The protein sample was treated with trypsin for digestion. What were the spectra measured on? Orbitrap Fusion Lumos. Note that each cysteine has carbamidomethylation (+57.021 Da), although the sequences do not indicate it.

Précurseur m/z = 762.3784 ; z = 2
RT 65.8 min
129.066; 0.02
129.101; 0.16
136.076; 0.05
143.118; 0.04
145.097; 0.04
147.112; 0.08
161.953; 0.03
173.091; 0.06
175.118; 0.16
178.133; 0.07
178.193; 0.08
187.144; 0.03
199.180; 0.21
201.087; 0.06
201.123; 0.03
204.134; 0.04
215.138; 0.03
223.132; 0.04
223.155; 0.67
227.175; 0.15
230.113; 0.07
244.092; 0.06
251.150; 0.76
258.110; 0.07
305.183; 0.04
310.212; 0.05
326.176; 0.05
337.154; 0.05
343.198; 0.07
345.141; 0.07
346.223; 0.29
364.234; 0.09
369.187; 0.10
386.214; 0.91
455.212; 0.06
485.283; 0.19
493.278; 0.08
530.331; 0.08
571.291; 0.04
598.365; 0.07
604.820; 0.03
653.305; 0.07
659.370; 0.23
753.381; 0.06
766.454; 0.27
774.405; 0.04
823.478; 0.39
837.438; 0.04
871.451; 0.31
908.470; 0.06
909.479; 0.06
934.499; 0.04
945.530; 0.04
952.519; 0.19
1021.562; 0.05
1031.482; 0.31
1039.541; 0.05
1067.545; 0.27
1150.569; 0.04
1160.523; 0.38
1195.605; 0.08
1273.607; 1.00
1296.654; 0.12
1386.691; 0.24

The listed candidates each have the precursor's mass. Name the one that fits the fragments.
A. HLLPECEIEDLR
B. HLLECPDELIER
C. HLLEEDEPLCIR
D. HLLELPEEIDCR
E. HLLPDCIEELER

HLLECPDELIER, candidate B.

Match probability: 0.99
Peak identities: y(1) (175.118) | internal LL-CO (199.180) | a(2) (223.155) | internal LL (227.175) | b(2) (251.150) | b(3)-H2O (346.223) | b(3) (364.234) | internal PDEL (455.212) | b(4) (493.278) | y(4) (530.331) | b(5) (653.305) | y(5) (659.370) | y(6) (774.405) | y(7) (871.451) | y(8) (1031.482) | y(9) (1160.523) | y(10) (1273.607) | y(11) (1386.691)